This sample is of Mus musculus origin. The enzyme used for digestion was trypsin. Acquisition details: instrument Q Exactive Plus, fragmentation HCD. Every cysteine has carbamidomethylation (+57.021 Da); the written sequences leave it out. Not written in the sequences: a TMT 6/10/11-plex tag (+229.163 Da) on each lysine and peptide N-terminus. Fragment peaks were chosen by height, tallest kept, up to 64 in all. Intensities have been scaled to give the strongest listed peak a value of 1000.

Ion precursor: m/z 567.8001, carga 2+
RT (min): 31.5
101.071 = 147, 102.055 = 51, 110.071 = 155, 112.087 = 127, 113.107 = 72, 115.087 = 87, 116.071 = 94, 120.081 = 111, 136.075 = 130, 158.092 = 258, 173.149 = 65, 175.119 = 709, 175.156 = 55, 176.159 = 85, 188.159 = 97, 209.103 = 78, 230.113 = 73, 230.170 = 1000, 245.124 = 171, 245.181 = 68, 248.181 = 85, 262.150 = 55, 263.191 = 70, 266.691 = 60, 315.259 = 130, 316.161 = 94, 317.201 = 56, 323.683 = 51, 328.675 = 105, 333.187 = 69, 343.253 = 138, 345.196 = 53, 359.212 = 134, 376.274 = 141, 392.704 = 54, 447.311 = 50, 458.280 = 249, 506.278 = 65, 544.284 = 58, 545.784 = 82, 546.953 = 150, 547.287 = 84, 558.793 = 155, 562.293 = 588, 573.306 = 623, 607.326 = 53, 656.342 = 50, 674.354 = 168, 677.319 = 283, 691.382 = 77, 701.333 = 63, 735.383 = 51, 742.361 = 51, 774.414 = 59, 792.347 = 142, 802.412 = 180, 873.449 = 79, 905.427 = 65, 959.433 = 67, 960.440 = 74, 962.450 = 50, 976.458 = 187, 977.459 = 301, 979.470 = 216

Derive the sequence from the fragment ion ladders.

At charge 2+, a precursor m/z of 567.8001 gives a neutral mass of 1133.586 Da.

y series, read from the C-terminus, beginning at water plus a proton (19.018):
y1 175.119: +156.101 = R
y2 262.150: +87.031 = S
y3 333.187: +71.037 = A
y5 562.293: +229.106 = perhaps Q + T (order unknown)
y6 677.319: +115.026 = D
y7 792.347: +115.028 = D
Remaining mass between the last y ion and MH+: 342.25 = L/I with the terminal +229.16

From a start of one proton (1.007), the b ions read from the N-terminal end:
b1 343.253: +342.246 = L/I with the terminal +229.16
b2 458.280: +115.027 = D
b3 573.306: +115.026 = D
b4 674.354: +101.048 = T
b5 802.412: +128.058 = Q
b6 873.449: +71.037 = A
From the final b ion to the full peptide (MH+, water subtracted): 243.13 = perhaps R + S (order unknown)

The match is LDDTQASR (calculated mass 1133.588 Da). These steps cannot tell L from I.

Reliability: 99%
Fragment annotation: 101.071 is Q immonium; 112.087 is R-NH3 immonium; 158.092 is y1-NH3; 175.119 is y1; 230.113 is internal TQ; 230.170 is whole tag; 245.124 is y2-NH3; 262.150 is y2; 315.259 is a1; 316.161 is y3-NH3; 333.187 is y3; 343.253 is b1; 458.280 is b2; 544.284 is y5-H2O; 558.793 is parent-H2O 2+; 562.293 is y5; 573.306 is b3; 656.342 is b4-H2O; 674.354 is b4; 677.319 is y6; 774.414 is a5; 792.347 is y7; 802.412 is b5; 873.449 is b6